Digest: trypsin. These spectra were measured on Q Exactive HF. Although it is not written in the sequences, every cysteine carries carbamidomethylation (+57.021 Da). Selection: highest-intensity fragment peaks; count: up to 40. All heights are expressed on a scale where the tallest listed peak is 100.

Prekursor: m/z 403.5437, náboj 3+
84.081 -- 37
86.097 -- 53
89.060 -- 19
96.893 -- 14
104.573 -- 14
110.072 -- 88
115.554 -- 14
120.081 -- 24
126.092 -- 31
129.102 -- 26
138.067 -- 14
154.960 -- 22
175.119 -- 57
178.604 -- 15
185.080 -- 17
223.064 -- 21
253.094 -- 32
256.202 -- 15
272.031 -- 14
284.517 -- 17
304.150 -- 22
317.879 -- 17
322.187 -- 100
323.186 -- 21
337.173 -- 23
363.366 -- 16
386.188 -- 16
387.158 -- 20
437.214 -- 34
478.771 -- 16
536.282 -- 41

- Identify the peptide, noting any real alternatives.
  #1 DHK[Acetyl]LHVDFR (99%)

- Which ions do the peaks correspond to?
  175.12 [y1] | 322.19 [y2] | 437.21 [y3] | 478.77 [y7(2+)] | 253.09 [b2] | 536.28 [b4] | 337.17 [b5(2+)] | 86.10 [imm. L/I] | 110.07 [imm. H] | 120.08 [imm. F] | 126.09 [imm. K(ac)-NH3]